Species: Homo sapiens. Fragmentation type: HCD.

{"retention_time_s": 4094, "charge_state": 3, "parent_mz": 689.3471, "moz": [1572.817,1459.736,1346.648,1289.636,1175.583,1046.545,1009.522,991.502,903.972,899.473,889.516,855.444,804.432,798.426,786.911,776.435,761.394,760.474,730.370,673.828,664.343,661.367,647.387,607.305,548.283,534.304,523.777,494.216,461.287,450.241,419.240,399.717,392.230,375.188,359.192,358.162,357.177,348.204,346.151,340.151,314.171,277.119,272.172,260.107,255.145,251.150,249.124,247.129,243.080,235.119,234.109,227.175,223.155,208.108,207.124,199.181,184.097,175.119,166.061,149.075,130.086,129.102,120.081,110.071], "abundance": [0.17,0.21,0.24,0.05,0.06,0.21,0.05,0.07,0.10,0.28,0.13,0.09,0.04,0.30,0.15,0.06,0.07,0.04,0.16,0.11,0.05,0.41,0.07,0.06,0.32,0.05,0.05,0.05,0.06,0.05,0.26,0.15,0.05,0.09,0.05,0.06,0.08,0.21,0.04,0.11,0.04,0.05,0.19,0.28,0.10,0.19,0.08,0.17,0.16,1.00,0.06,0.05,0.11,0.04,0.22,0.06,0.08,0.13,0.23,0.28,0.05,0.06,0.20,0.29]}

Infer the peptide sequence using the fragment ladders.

The precursor is at m/z 689.3471, its charge is 3+, and its neutral mass is 2065.019 Da.

y series | from C-terminus | start H2O + H+ (19.018):
y1 175.119: +156.101 = R
y2 272.172: +97.053 = P
y3 419.240: +147.068 = F
y4 548.283: +129.043 = E
y5 661.367: +113.084 = L/I
y6 798.426: +137.059 = H
y7 899.473: +101.047 = T
y8 1046.545: +147.072 = F
y9 1175.583: +129.038 = E
y10 1289.636: +114.053 = N
y11 1346.648: +57.012 = G
y12 1459.736: +113.088 = L/I
y13 1572.817: +113.081 = L/I
MH+ minus the last y ion: 493.21 = a gap, left open

Series: b; read from: N-terminus; start: a proton (1.007):
b2 260.107: +259.100 = a gap that could be C(+57.02) + V, or M + Q
b4 494.216: +234.109 = a gap that could be A + Y, or F + S, or H + P
b5 607.305: +113.089 = L/I

Result: [gap 259.100][gap 234.109]LLGNEFTHLEFPR, incomplete where a mass is shown. Read L as L or I.

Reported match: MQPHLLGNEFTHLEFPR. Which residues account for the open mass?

Gap 259.100 -> MQ (259.099)
Gap 234.109 -> PH (234.112)
Peptide mass: 2065.020 Da (calculated).

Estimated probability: 0.99
Interpreted peaks: 110.071 (Imm-H), 120.081 (Imm-F), 175.119 (y_1), 199.181 (int. LL-28), 207.124 (int. PH-28), 223.155 (int. HL-28), 227.175 (int. LL), 235.119 (int. PH), 243.080 (b_2-17), 249.124 (int. FT), 251.150 (int. HL), 255.145 (y_2-17), 260.107 (b_2), 272.172 (y_2), 277.119 (int. EF), 348.204 (int. PHL), 399.717 (y_6^2+), 419.240 (y_3), 450.241 (y_7^2+), 461.287 (int. PHLL), 494.216 (b_4), 523.777 (y_8^2+), 548.283 (y_4), 607.305 (b_5), 661.367 (y_5), 673.828 (y_11^2+), 730.370 (y_12^2+), 786.911 (y_13^2+), 798.426 (y_6), 855.444 (y_14^2+), 899.473 (y_7), 903.972 (y_15^2+), 1046.545 (y_8), 1175.583 (y_9), 1289.636 (y_10), 1346.648 (y_11), 1459.736 (y_12), 1572.817 (y_13)